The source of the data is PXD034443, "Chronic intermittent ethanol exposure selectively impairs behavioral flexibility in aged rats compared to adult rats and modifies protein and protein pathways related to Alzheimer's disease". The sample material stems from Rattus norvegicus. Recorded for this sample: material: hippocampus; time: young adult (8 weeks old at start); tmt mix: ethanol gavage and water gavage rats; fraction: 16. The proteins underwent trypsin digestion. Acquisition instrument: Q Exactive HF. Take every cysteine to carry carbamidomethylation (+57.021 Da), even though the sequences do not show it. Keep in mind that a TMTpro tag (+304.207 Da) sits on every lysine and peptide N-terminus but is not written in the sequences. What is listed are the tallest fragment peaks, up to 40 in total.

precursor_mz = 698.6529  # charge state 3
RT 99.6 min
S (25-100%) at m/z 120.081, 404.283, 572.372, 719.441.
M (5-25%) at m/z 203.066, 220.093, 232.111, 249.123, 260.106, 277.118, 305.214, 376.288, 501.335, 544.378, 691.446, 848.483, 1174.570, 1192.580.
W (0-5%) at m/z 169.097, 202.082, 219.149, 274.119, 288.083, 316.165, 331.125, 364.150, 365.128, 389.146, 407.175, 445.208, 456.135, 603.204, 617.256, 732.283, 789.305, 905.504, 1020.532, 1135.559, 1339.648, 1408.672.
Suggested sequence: VPAFEGDDGFCVFESN [99%]
Theoretical neutral mass: 2092.9373 Da | Cleavages seen: 11 of 15 | Measured neutral mass: 2092.937 Da
Annotated peaks: 120.081 (imm(F)) | 404.283 (b1) | 572.372 (b3) | 719.441 (b4) | 220.093 (y2) | 848.483 (b5) | 203.066 (y2-NH3) | 277.118 (int. FE) | 1192.580 (b9) | 376.288 (a1) | 232.111 (int. CV-CO) | 544.378 (a3) | 260.106 (int. CV) | 691.446 (a4) | 249.123 (int. FE-CO) | 305.214 (tag ion) | 1174.570 (b9-H2O) | 501.335 (b2) | 905.504 (b6) | 1135.559 (b8) | 1020.532 (b7) | 1339.648 (b10) | 407.175 (int. FCV) | 617.256 (int. PAFEGD) | 445.208 (int. PAFE) | 202.082 (y2-H2O) | 288.083 (int. GDD) | 316.165 (int. PAF) | 169.097 (int. PA) | 331.125 (y3-H2O) | 365.128 (int. GFC) | 364.150 (int. FES)